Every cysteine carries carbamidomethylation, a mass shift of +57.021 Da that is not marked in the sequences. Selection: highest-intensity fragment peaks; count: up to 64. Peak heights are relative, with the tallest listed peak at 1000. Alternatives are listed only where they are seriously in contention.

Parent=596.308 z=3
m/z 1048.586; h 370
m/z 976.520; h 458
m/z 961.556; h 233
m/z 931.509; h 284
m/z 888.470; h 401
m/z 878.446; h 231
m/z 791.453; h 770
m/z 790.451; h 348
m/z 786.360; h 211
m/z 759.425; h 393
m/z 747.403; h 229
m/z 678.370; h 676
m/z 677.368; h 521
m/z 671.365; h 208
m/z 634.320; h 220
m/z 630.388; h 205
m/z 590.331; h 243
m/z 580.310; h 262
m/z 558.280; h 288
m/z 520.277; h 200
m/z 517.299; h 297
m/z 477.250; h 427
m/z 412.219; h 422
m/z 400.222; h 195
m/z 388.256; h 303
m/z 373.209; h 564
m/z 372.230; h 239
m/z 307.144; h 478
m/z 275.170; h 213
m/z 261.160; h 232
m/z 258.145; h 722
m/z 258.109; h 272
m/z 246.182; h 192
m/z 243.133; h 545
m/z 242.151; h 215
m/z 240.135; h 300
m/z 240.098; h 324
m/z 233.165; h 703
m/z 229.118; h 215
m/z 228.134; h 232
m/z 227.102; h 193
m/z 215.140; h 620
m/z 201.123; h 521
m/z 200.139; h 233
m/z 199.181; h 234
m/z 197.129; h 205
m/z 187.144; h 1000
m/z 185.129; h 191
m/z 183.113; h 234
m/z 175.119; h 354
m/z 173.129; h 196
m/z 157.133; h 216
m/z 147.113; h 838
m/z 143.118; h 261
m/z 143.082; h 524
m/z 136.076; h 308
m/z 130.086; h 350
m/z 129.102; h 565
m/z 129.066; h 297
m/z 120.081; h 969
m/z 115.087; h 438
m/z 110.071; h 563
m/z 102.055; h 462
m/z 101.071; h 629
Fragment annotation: 147.113 y(1), 275.170 y(2), 388.256 y(3), 517.299 y(4), 630.388 y(5), 759.425 y(6), 888.470 y(7), 258.109 b(2), 786.360 b(7), 129.102 y(1)-H2O, 130.086 y(1)-NH3, 258.145 y(2)-NH3, 240.098 b(2)-H2O, 102.055 a(1), 101.071 immonium Q
Ranked matches:
#1 EQQESLALEELELQK | secure
Elemental formula: C76H127N19O30 | Calculated mass: 1785.8996 Da | Bonds covered: 9 of 14 | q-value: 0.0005 | Precursor neutral mass: 1785.902 Da | Order not fixed by the main ion series: E1-Q2, Q3-A7
Likely also present: AASGLLSIGLCK, charge 2, m/z 595.33; its peaks: 143.082 b(2), 307.144 y(2), 400.222 b(5), 477.250 y(4), 590.331 y(5), 677.368 y(6), 790.451 y(7)

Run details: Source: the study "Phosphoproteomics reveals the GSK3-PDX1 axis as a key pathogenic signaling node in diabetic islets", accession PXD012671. Organisms in this study: Homo sapiens and Mus musculus. Sample details: material: pancreatic islets. The enzyme used for digestion was trypsin. Mass spectrometer: Q Exactive. Fragmentation method: HCD.